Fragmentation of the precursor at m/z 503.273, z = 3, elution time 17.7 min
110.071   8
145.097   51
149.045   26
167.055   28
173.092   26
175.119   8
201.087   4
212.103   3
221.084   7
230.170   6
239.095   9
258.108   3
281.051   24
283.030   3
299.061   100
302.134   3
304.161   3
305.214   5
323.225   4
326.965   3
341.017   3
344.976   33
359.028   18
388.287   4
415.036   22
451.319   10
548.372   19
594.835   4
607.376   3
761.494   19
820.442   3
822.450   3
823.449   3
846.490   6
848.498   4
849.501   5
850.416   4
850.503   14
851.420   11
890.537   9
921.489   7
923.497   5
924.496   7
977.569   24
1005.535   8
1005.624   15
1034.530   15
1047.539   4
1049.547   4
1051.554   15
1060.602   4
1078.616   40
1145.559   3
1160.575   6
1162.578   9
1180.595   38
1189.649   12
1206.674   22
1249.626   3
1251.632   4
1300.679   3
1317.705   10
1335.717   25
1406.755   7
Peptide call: TAEQTSEGRPK[TMTpro] [confident]
PTMs: a TMTpro tag on K11
Explained intensity: 36%
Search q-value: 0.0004
Order taken from the database: G8-R9
Matched peaks: 145.097 -> a2, 173.092 -> b2, 302.134 -> b3, 305.214 -> whole tag, 451.319 -> y1, 548.372 -> y2, 594.835 -> y8-H2O²⁺, 761.494 -> y4, 890.537 -> y5, 977.569 -> y6, 1060.602 -> y7-H2O, 1078.616 -> y7, 1189.649 -> y8-NH3, 1206.674 -> y8, 1317.705 -> y9-H2O, 1335.717 -> y9, 1406.755 -> y10

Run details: The sample was sourced from Mus musculus. Experimental condition: material: chondrocytes; extract: total protein (unenriched); fraction: 09. Peptides were produced with trypsin as the protease. MS/MS acquired on Orbitrap Fusion Lumos.